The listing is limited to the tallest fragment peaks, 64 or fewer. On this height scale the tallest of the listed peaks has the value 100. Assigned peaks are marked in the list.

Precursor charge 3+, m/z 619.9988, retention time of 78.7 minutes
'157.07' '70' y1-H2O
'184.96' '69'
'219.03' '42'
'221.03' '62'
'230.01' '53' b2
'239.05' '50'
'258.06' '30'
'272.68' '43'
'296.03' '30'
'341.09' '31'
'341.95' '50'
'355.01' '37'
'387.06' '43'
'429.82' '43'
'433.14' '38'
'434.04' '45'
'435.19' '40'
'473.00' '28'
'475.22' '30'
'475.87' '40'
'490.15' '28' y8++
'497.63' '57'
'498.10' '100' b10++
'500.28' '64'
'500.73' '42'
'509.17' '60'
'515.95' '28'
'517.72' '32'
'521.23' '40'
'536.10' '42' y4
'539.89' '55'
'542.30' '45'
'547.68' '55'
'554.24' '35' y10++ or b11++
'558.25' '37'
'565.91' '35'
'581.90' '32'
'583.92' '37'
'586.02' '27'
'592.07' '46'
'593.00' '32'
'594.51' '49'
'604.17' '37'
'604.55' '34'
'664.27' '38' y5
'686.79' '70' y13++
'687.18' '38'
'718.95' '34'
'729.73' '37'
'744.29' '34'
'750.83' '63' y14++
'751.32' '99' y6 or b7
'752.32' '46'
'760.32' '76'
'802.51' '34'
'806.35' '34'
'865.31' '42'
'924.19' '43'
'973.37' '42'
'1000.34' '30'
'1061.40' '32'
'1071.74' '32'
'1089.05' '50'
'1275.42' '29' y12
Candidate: TQQKPPAGADLSQTFIR (very strong, 99%)
PTMs: none | Molecular formula: C81H132N24O26 | Calculated mass: 1856.9745 Da | Bonds covered: 8 of 16 | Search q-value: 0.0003 | Protein: Orotate phosphoribosyltransferase (pyrE, Q0KF45) | Protein positions: 2-18 | Species: Cupriavidus necator | Precursor neutral mass: 1856.975 Da | Order not fixed by the main ion series: T1-Q2, P6-A9, L11-S12, T14-R17

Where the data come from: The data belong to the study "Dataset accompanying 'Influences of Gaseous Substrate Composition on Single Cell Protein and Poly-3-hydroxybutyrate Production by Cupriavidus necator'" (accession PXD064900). Organism: Cupriavidus necator H16. Conditions of this sample: strain: H16 (ATCC 17699); material: cell pellet; medium: defined minimal medium DSM 55 modified. The protein sample was treated with trypsin for digestion. Instrument | Orbitrap Fusion Lumos. MS2 resolution: low (0.5 m/z tolerance).